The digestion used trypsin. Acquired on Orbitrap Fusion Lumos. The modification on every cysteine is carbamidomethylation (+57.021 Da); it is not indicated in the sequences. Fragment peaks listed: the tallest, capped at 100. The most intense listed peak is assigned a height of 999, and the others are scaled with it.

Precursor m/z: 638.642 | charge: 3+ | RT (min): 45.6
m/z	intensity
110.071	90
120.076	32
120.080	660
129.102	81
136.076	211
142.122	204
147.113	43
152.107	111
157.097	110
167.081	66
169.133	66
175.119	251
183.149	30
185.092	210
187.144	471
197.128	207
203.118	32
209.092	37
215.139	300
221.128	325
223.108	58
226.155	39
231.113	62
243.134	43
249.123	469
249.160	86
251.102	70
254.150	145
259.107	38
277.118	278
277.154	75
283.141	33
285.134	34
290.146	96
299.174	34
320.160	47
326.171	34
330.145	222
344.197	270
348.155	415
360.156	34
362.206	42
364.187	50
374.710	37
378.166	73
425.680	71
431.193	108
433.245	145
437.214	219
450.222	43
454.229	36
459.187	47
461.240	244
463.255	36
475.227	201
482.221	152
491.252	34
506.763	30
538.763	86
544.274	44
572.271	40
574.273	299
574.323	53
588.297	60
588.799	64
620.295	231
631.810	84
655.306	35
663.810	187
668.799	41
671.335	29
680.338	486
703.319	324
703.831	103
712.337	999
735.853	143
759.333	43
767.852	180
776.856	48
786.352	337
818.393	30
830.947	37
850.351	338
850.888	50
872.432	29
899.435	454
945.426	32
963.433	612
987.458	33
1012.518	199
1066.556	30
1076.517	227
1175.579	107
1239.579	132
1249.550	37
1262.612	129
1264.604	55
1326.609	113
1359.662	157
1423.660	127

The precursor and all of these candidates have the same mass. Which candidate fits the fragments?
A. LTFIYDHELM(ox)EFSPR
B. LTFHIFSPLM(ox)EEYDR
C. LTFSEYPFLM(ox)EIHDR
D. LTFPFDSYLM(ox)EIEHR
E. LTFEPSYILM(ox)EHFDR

Candidate E, LTFEPSYILM(ox)EHFDR. b and y ions matched: 4 for A, 5 for B, 7 for C, 4 for D and 22 for E.

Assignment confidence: 99%
Fragment ions:
ion	m/z
H immonium	110.071
F immonium	120.080
Y immonium	136.076
int. PS-28	157.097
int. PS-18	167.081
y1	175.119
int. PS	185.092
a2	187.144
b2-18	197.128
b2	215.139
int. TF-28	221.128
int. SY-28	223.108
int. TF-18	231.113
int. TF	249.123
int. YI-28	249.160
int. SY	251.102
int. FE-18	259.107
int. FE	277.118
int. YI	277.154
int. HF	285.134
y2	290.146
int. PSY-18	330.145
b3-18	344.197
int. PSY	348.155
int. TFE-18	360.156
b3	362.206
int. SYI	364.187
int. TFE	378.166
y6^2	425.680
y3	437.214
y7-64^2	450.222
int. PSYI	461.240
a4	463.255
y7^2	482.221
b4	491.252
y8-64^2	506.763
y8^2	538.763
y4	574.273
int. PSYIL	574.323
b5	588.297
y9^2	620.295
y10-64^2	631.810
y10^2	663.810
y11-64^2	680.338
y5	703.319
y11^2	712.337
y12-18^2	767.852
y12^2	776.856
y6-64	786.352
y6	850.351
y7-64	899.435
y7-18	945.426
y7	963.433
y8-64	1012.518
y8	1076.517
y9-64	1175.579
y9	1239.579
y10-64	1262.612
y10	1326.609
y11-64	1359.662
y11	1423.660